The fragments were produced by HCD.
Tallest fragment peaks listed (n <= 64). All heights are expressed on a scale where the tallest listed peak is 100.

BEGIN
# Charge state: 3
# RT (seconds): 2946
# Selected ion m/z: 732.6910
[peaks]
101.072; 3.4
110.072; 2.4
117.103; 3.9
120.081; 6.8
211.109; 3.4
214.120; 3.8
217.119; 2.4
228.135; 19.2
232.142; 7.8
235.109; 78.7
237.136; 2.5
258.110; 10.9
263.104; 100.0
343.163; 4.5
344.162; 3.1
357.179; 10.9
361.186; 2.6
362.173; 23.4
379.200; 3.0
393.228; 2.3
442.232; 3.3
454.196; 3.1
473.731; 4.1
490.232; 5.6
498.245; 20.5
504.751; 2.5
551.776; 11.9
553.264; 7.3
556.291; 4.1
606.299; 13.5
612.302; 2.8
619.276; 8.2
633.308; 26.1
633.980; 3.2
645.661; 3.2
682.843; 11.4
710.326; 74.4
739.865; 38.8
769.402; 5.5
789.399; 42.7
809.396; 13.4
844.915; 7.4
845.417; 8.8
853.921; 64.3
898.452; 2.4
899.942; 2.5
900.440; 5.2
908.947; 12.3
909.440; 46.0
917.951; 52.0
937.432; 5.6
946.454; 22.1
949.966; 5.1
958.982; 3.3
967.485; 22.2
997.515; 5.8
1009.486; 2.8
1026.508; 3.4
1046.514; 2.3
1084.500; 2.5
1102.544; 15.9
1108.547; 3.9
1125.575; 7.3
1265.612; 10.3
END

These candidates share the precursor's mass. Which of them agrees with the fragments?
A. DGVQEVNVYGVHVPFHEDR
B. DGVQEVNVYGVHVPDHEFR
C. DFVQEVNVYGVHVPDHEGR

C, namely DFVQEVNVYGVHVPDHEGR.

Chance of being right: 99%
Assignments: 263.104 -> b2; 235.109 -> a2; 710.326 -> y6; 853.921 -> y15²⁺; 917.951 -> y16²⁺; 909.440 -> b16-H2O²⁺; 789.399 -> y14²⁺; 739.865 -> y13²⁺; 633.308 -> y11²⁺; 362.173 -> b3; 967.485 -> y17²⁺; 946.454 -> y8; 498.245 -> y4; 228.135 -> int. VQ; 1102.544 -> y10; 809.396 -> y7; 908.947 -> y16-H2O²⁺; 551.776 -> y10²⁺; 682.843 -> y12²⁺; 258.110 -> int. QE; 357.179 -> int. VQE; 1265.612 -> y11; 845.417 -> y15-H2O²⁺ isotope; 619.276 -> b5; 232.142 -> y2; 844.915 -> y15-H2O²⁺; 120.081 -> F immonium; 490.232 -> b4; 343.163 -> int. EVN; 473.731 -> y8²⁺; 214.120 -> int. VN; 101.072 -> Q immonium; 442.232 -> int. EVNV; 344.162 -> b3-H2O; 612.302 -> y16³⁺; 361.186 -> y3; 237.136 -> int. VH; 110.072 -> H immonium; 393.228 -> int. GVHV